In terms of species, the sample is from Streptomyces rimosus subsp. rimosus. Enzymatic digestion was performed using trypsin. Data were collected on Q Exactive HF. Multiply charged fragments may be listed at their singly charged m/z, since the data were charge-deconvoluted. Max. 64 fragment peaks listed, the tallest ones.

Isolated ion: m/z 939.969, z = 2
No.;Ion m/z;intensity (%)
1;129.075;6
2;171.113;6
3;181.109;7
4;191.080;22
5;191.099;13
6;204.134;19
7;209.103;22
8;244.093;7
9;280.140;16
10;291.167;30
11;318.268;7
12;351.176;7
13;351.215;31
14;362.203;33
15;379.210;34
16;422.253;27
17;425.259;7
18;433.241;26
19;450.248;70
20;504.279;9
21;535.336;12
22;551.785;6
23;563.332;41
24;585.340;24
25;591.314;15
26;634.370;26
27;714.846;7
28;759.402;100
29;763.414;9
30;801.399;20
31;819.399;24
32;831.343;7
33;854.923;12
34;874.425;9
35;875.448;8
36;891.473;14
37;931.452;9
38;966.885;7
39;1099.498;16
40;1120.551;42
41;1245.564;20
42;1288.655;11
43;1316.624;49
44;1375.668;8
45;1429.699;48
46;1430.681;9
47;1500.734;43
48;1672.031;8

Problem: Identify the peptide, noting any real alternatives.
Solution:
  AVAHALAEQNDPASAAASGK: almost certain, 99%

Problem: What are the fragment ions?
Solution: 171.11: b2; 181.11: int(AH-CO); 204.13: y2; 209.10: int(AH); 280.14: int(AHA); 291.17: y3; 351.22: a4; 362.20: y4; 379.21: b4; 422.25: a5; 433.24: y5; 450.25: b5; 504.28: y6; 535.34: a6; 563.33: b6; 591.31: y7; 634.37: b7; 714.85: b15-H2O^2; 759.40: y9; 763.41: b8; 819.40: y17^2; 854.92: y18^2; 874.43: y10; 891.47: b9; 931.45: p-NH3^2; 1099.50: y12-NH3; 1120.55: b11; 1245.56: y13; 1316.62: y14; 1375.67: b14; 1429.70: y15; 1500.73: y16

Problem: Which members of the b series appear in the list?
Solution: b2, b4, b5, b6, b7, b8, b9, b11 and b14.